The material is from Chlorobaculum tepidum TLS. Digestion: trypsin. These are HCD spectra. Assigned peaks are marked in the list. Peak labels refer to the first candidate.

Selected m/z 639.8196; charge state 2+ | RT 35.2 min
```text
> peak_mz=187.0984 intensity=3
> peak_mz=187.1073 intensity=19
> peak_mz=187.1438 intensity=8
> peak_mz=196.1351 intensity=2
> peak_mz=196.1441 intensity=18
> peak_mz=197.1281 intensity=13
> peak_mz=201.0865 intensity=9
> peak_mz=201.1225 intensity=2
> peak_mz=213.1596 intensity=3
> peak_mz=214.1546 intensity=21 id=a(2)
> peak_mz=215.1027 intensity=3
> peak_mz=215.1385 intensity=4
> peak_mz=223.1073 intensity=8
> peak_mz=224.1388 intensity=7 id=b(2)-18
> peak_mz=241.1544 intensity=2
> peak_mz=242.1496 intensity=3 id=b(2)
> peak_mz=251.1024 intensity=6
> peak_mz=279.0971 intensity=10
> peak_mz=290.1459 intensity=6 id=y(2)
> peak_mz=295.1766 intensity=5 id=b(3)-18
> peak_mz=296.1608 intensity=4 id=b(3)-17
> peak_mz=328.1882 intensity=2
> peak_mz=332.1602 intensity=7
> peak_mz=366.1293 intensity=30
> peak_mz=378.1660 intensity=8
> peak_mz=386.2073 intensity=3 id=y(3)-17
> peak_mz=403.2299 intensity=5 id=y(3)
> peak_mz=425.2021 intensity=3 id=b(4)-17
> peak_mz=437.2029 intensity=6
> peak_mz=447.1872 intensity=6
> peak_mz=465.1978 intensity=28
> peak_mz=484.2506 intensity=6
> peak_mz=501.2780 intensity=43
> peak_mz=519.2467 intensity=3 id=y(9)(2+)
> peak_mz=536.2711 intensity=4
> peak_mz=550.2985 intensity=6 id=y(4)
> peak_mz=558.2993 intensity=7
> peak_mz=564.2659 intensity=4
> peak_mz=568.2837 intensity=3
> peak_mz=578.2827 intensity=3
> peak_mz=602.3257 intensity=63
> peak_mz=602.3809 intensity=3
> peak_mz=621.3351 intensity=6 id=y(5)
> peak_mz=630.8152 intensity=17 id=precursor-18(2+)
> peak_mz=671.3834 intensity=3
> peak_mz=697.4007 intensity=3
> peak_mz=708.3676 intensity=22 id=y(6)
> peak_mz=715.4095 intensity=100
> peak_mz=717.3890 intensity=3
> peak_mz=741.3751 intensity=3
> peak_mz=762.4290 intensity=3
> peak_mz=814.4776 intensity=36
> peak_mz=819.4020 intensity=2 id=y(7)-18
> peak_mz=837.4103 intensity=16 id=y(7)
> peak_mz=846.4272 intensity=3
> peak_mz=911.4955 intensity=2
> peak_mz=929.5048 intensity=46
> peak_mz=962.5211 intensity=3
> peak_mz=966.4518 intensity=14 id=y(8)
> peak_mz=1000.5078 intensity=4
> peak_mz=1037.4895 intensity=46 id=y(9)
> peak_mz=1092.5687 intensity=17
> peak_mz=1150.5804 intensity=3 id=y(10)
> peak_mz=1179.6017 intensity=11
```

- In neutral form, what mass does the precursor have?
  1277.625 Da. Working: subtract the proton mass 1.00728 from the m/z, then multiply by 2.

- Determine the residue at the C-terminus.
  R (arginine).

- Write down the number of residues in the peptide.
  11 residues.

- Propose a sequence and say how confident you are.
  QIAEESAFIDR
Match probability: 0.99
Runners-up: none found
Another precursor seems to contribute: VSYDVITPSAAR, charge 2, m/z 639.84; its peaks: b(2) 187.1073, b(4) 465.1978, y(5) 501.2780, b(5) 564.2659, y(6) 602.3257, y(7) 715.4095, y(8) 814.4776, y(9) 929.5048, y(10) 1092.5687, y(11) 1179.6017